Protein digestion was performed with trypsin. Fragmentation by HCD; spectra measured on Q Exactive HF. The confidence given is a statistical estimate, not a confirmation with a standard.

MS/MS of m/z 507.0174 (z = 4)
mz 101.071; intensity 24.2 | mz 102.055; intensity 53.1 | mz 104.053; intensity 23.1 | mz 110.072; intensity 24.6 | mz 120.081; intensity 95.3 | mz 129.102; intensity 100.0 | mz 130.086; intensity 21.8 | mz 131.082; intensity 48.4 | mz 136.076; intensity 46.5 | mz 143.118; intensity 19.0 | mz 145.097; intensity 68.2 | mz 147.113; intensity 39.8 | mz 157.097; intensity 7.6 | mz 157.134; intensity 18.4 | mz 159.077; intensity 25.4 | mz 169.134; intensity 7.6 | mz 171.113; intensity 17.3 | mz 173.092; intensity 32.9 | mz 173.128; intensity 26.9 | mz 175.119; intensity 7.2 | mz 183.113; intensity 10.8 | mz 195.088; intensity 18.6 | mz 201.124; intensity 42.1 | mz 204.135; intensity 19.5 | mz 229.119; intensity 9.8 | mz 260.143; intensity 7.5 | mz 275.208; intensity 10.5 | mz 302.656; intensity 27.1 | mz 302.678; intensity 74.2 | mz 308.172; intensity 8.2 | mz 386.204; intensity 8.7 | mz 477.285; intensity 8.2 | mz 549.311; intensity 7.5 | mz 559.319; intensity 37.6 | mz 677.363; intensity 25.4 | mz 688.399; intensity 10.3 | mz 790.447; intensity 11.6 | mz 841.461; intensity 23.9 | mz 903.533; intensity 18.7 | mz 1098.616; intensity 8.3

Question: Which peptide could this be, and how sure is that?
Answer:
1) ISANNDEAIGHLIAEAMKK: 99%

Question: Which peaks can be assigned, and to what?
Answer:
| m/z | ion |
|---|---|
| 102.055 | E immonium |
| 104.053 | M immonium |
| 110.072 | H immonium |
| 129.102 | y1-18 |
| 130.086 | y1-17 |
| 147.113 | y1 |
| 173.128 | a2 |
| 183.113 | b2-18 |
| 201.124 | b2 |
| 275.208 | y2 |
| 308.172 | internal IGH |
| 386.204 | b4 |
| 477.285 | y4 |
| 549.311 | y10^2 |
| 677.363 | y6 |
| 790.447 | y7 |
| 903.533 | y8 |

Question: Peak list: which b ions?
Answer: b2 and b4.

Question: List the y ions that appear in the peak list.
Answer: y1, y2, y4, y6, y7, y8 and y10.